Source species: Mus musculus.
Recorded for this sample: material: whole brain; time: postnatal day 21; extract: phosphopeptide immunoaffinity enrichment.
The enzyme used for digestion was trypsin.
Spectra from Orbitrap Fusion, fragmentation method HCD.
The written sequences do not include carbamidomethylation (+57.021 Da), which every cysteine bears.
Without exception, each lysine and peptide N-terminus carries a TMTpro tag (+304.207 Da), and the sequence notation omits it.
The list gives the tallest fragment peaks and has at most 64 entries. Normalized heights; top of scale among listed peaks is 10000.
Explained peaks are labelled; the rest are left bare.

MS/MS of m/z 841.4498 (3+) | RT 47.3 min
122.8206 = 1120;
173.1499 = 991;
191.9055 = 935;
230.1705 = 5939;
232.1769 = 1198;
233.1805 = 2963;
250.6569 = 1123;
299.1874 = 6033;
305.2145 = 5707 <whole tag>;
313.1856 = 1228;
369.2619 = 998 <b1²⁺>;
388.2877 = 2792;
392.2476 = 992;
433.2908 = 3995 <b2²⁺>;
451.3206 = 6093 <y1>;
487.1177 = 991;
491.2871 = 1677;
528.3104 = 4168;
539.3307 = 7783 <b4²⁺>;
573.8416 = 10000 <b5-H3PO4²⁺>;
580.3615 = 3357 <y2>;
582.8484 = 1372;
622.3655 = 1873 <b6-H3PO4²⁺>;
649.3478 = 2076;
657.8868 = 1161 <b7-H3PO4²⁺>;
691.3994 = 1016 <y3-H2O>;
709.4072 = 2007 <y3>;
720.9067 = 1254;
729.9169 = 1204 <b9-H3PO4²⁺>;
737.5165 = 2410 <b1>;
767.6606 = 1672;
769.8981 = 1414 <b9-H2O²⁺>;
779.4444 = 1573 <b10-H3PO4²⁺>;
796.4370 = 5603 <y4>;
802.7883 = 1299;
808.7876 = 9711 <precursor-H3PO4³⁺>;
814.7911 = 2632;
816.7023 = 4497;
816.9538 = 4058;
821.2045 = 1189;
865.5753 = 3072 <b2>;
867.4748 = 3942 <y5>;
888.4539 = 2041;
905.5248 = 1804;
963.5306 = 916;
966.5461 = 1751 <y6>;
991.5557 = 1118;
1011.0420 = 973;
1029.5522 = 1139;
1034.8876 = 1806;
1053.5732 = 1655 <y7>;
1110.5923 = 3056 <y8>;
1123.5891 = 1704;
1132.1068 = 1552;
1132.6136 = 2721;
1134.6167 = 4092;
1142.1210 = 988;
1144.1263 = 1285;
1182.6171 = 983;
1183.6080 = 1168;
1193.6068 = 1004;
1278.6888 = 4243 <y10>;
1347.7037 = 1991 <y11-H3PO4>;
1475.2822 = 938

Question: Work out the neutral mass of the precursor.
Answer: Subtract 1.00728 from the m/z and multiply the result by 3: 2521.328 Da.

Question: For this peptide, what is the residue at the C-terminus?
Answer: K (lysine).

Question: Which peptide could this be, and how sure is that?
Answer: KQPDS[+79.9663]PAGSVASEEK
Reliability: very high
Next best: none

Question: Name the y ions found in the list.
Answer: y1, y2, y3, y4, y5, y6, y7, y8 and y10.